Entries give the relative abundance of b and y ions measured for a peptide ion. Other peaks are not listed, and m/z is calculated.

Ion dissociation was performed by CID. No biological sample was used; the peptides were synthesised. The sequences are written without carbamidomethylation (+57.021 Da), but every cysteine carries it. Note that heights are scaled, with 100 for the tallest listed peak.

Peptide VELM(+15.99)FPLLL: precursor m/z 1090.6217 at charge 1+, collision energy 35
<pre>
455.323|3 = y(4);
602.391|5 = y(5);
636.306|8 = b(5);
733.359|4 = b(6);
749.427|3 = y(6);
846.443|19 = b(7);
862.511|3 = y(7);
959.527|100 = b(8)
</pre>

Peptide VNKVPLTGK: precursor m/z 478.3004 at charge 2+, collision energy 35
<pre>
147.113|2 = y(1);
204.134|4 = y(2);
209.637|1 = y(4)^2+;
214.119|12 = b(2);
258.163|1 = y(5)^2+;
269.671|1 = b(5)^2+;
305.182|6 = y(3);
307.697|3 = y(6)^2+;
326.213|2 = b(6)^2+;
342.214|18 = b(3);
371.745|24 = y(7)^2+;
376.737|2 = b(7)^2+;
405.248|2 = b(8)^2+;
418.266|3 = y(4);
428.766|55 = y(8)^2+;
441.282|47 = b(4);
515.319|100 = y(5);
538.335|1 = b(5);
614.387|61 = y(6);
651.419|3 = b(6);
742.482|43 = y(7);
752.466|3 = b(7);
809.488|4 = b(8);
856.525|3 = y(8)
</pre>

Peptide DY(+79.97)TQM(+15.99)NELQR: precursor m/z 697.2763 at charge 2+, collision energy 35
<pre>
303.178|37 = y(2);
330.177|2 = y(5)^2+;
359.064|62 = b(2);
403.695|2 = y(6)^2+;
416.262|67 = y(3);
460.112|29 = b(3);
467.724|2 = y(7)^2+;
518.248|40 = y(8)^2+;
545.304|46 = y(4);
588.170|26 = b(4);
639.763|23 = y(9)^2+;
659.347|100 = y(5);
735.206|47 = b(5);
806.383|70 = y(6);
849.248|20 = b(6);
934.441|42 = y(7);
978.291|37 = b(7);
1035.489|91 = y(8);
1091.375|32 = b(8);
1219.434|48 = b(9)
</pre>

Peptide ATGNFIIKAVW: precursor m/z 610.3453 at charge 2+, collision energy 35
<pre>
205.097|32 = y(1);
304.166|7 = y(2);
344.156|3 = b(4);
375.203|2 = y(3);
458.766|8 = b(9)^2+;
491.225|8 = b(5);
503.298|18 = y(4);
508.300|21 = b(10)^2+;
524.303|4 = y(9)^2+;
574.827|4 = y(10)^2+;
616.382|8 = y(5);
717.393|7 = b(7);
729.466|22 = y(6);
845.488|5 = b(8);
876.534|7 = y(7);
916.525|18 = b(9);
990.577|1 = y(8);
1015.594|100 = b(10);
1047.599|6 = y(9)
</pre>

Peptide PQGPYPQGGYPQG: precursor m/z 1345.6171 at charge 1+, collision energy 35
<pre>
464.214|1 = y(4);
543.256|6 = b(5);
640.309|4 = b(6);
706.315|2 = y(7);
768.367|16 = b(7);
803.368|59 = y(8);
825.389|3 = b(8);
882.410|6 = b(9);
966.432|3 = y(9);
1045.474|100 = b(10);
1063.484|11 = y(10);
1120.506|63 = y(11);
1142.526|2 = b(11);
1248.564|2 = y(12);
1270.585|19 = b(12)
</pre>